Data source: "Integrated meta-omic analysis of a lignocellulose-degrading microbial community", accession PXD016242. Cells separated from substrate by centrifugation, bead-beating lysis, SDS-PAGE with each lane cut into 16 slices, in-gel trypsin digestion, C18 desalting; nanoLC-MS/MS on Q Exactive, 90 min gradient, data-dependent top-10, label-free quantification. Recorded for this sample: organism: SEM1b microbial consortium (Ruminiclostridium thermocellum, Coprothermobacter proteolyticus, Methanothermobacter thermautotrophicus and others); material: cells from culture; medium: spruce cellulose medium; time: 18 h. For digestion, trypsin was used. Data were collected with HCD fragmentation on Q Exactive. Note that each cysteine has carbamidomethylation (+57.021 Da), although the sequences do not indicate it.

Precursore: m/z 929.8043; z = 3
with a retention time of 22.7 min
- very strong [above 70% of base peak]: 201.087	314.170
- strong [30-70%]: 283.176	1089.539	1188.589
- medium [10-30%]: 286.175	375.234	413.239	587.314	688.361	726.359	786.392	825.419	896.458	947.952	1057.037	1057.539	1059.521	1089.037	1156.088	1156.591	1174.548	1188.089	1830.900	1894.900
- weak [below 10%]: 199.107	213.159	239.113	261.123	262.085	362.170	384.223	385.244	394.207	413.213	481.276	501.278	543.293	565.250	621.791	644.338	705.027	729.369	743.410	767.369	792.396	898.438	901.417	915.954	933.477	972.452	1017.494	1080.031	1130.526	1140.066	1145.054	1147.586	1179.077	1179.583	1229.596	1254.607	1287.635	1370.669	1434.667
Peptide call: AEIVPTPGKPYTVM[Oxidation]IDYAHTPDSLR (0.99)
Modifications: oxidation on M14
Elemental formula: C125H195N31O39S
Precursor error: -1.4 ppm
Matched intensity: 86%
Backbone bonds with an ion: 15 of 24
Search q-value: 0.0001
Protein's organism: Thermoclostridium stercorarium
Order not shown by the fragments: A1-E2, P5-T6, P7-K9, P10-T12, P21-D22, S23-R25
Assigned peaks:
PT internal: 199.107
b2: 201.087
IV internal: 213.159
HT internal: 239.113
PY internal: 261.123
PGK internal: 283.176
a3: 286.175
b3: 314.170
PYT internal: 362.170
y3: 375.234
TPGK internal: 384.223
a4: 385.244
y7++: 413.213
b4: 413.239
PTPGK internal: 481.276
PGKPY internal: 543.293
y5: 587.314
PGKPYT internal: 644.338
y6: 688.361
y13++: 767.369
y7: 825.419
y8: 896.458
y16-CH4SO++: 915.954
y16++: 947.952
y19-CH4SO++: 1057.037
y19-CH4SO++ M+1: 1057.539
y9: 1059.521
y19-H2O++: 1080.031
y19++: 1089.037
y19++ M+1: 1089.539
y21-CH4SO++: 1156.088
y21-CH4SO++ M+1: 1156.591
y10: 1174.548
y21-H2O++: 1179.077
y21-NH3++: 1179.583
y21++: 1188.089
y21++ M+1: 1188.589
y11: 1287.635
y12-CH4SO: 1370.669
y12: 1434.667
y16-CH4SO: 1830.900
y16: 1894.900